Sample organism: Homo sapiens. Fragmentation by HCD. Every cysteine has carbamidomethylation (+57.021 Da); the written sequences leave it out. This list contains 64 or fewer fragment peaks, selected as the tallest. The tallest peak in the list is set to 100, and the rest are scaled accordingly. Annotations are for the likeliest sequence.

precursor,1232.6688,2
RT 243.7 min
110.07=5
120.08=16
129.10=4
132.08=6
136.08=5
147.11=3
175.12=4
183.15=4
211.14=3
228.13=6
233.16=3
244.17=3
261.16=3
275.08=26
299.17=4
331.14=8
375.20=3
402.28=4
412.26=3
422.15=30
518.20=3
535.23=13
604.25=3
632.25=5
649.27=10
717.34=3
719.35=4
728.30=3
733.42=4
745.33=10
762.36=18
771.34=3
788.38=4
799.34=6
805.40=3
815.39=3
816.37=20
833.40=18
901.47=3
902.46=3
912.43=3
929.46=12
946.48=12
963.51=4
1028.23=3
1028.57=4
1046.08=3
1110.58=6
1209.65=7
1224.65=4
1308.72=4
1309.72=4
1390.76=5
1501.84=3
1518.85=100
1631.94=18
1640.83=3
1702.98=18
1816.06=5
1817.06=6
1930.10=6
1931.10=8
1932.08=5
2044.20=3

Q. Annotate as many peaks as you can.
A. y1 147.11; y3 402.28; y6 733.42; y8 963.51; y9 1110.58; y10 1209.65; y11 1308.72; y13 1518.85; y14 1631.94; y15 1702.98; y16 1816.06; y17 1930.10; b2 275.08; b3 422.15; b4 535.23; b5 649.27; b6 762.36; b7 833.40; b8 946.48; y1-H2O 129.10; b4-NH3 518.20; b5-NH3 632.25; b6-NH3 745.33; b7-H2O 815.39; b7-NH3 816.37; b8-NH3 929.46; a7 805.40; internal-IP-CO 183.15; internal-IP 211.14; internal-LN 228.13; internal-FL-CO 233.16; internal-FL 261.16; internal-NLA 299.17; internal-LNLA 412.26; Imm-F 120.08; y11 isotope 1309.72; y16 isotope 1817.06; y17 isotope 1931.10

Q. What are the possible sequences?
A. NCFLNLAIPIVVFTETTEVRK
Reliability: 99%

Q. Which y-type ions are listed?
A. y1, y3, y6, y8, y9, y10, y11, y13, y14, y15, y16 and y17.

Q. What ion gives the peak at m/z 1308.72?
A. The identity of the m/z 1308.72 peak is y11: the last 11 residues (VVFTETTEVRK), charge 1+.